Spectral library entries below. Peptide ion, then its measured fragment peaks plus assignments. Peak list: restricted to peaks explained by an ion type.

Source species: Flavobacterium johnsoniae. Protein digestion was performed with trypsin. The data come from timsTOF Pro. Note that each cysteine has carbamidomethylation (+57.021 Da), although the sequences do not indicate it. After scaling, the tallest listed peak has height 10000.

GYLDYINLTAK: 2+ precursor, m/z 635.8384
937.501,"10000" = y8
822.471,"6055" = y7
1050.584,"4434" = y9
546.319,"2864" = y5
659.416,"2415" = y6
319.197,"1153" = y3
449.202,"973" = b4
805.438,"955" = y7-NH3
612.264,"703" = b5
919.487,"522" = y8-H2O
Estimated probability: 99%

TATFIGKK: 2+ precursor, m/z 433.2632
693.429,"10000" = y6
592.381,"3721" = y5
445.312,"2947" = y4
764.459,"2368" = y7
332.226,"1522" = y3
403.193,"777" = b4-H2O
746.455,"722" = y7-H2O
314.218,"340" = y3-H2O
424.263,"262" = precursor-H2O++
701.402,"262" = b7-H2O
274.137,"248" = b3
591.319,"248" = b6
315.204,"239" = y3-NH3
347.218,"230" = y6++
446.274,"225" = FIGK internal
Estimated probability: 99%

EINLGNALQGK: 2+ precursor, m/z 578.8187
687.380,"10000" = y7
914.510,"5693" = y9
339.168,"4485" = b3-H2O
357.172,"4075" = b3
800.464,"2362" = y8
332.191,"2046" = y3
694.348,"1935" = b7-H2O
897.480,"1440" = y9-NH3
630.360,"1305" = y6
315.163,"1279" = y3-NH3
516.314,"1254" = y5
445.275,"724" = y4
712.361,"494" = b7
314.184,"461" = y3-H2O
400.739,"452" = y8++
427.233,"435" = NALQ internal
452.248,"435" = b4-H2O
228.135,"418" = IN internal
204.134,"316" = y2
Estimated probability: 99%